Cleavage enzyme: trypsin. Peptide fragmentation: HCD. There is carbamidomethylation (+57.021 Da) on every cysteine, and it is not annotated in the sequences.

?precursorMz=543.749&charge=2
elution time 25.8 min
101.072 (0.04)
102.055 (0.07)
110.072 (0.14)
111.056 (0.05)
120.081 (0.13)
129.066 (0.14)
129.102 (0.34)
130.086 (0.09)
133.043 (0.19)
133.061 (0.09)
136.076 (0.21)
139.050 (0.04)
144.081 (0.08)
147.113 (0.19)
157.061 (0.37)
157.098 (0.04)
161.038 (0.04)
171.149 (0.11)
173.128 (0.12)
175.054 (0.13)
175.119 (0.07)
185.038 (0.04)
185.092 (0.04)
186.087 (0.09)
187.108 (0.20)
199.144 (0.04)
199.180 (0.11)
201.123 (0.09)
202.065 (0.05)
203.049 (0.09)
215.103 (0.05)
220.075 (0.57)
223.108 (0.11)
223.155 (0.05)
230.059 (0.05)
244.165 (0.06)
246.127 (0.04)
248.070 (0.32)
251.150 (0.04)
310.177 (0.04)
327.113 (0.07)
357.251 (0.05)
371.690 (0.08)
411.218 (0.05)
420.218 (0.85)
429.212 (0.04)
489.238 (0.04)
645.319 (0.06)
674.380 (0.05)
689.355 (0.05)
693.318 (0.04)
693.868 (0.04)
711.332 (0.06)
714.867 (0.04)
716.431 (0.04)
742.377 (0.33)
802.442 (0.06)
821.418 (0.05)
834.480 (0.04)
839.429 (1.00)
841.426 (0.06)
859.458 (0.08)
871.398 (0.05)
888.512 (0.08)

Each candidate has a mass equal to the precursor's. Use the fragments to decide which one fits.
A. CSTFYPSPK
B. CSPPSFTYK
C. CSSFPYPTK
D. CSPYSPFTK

The answer is B. How many b and y ions does each candidate match? 5 for A, 8 for B, 4 for C and 6 for D.

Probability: 0.99
Explained peaks: [(120.08, "F immonium"), (129.10, "y1-18"), (130.09, "y1-17"), (133.04, "a1"), (136.08, "Y immonium"), (147.11, "y1"), (157.10, "internal-SP-28"), (185.09, "internal-SP"), (220.08, "a2"), (230.06, "b2-18"), (248.07, "b2"), (310.18, "y2"), (327.11, "b3-18"), (371.69, "y6(2+)"), (420.22, "y7(2+)"), (429.21, "internal-PPSF"), (645.32, "y5"), (742.38, "y6"), (821.42, "y7-18"), (839.43, "y7")]